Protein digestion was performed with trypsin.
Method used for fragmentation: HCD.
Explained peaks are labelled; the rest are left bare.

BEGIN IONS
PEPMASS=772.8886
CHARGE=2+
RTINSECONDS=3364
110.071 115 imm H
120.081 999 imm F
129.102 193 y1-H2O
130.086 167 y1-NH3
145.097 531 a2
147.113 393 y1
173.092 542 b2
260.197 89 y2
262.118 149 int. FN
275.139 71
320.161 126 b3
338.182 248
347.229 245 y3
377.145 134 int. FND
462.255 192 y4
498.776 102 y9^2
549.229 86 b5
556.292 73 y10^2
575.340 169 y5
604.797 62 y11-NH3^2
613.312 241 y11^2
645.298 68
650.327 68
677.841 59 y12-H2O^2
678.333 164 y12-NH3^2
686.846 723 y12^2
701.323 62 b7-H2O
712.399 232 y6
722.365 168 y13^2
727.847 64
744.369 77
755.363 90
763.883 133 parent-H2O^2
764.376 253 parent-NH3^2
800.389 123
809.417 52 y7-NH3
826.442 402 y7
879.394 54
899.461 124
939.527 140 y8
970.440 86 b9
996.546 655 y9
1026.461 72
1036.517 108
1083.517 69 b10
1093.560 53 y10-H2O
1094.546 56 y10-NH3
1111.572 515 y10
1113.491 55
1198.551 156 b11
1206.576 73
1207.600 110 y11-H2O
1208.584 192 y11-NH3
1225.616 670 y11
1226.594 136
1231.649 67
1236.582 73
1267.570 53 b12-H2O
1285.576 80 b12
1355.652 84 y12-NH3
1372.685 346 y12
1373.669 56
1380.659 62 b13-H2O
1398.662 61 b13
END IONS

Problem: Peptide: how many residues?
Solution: Peptide length = 14 residues.

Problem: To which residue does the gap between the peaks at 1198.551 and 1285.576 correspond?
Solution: A gap of 87.025 fits serine (S), residue mass 87.032.

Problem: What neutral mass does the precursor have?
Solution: The calculation (m/z − 1.00728) × 2 returns 1543.763 Da.

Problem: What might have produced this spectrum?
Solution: TAFNDGLNHLDSLK (prob. 0.99)